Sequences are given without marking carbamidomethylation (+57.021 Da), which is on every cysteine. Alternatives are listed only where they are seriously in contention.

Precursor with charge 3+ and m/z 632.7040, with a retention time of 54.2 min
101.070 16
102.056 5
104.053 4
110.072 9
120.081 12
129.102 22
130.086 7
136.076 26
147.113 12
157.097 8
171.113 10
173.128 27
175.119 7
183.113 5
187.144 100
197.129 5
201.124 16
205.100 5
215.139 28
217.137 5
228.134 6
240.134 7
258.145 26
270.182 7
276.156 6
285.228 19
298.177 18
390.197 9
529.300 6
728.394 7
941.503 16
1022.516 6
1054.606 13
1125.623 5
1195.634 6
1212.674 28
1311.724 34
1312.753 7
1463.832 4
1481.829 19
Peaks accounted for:
147.113,y1 +K
276.156,y2 +E
390.197,y3 +N
728.394,y6 +PIQ
941.503,y8 +GR
1054.606,y9 +L
1125.623,y10 +A
1212.674,y11 +S
1311.724,y12 +V
1481.829,y14 +GI
215.139,b2 +TL
129.102,y1-18
130.086,y1-17
258.145,y2-18
1195.634,y11-17
1463.832,y14-18
197.129,b2-18
298.177,b3-18
187.144,a2
157.097,internal-VG
171.113,internal-GI
173.128,internal-TV-28
183.113,internal-TV-18
201.124,internal-TV
270.182,internal-VGI
101.070,immonium Q
102.056,immonium E
Sequence: TLTVGIVSALGRPIQNEK (prob. 99%)
Chemical formula: C83H146N24O26
Precursor mass error: +3.2 ppm
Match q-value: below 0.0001
Measured neutral mass: 1895.090 Da

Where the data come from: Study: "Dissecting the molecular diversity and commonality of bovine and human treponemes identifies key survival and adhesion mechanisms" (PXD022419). Sample details: material: cell pellet. Proteins were digested with trypsin. The mass spectrometer used for acquisition was Q Exactive.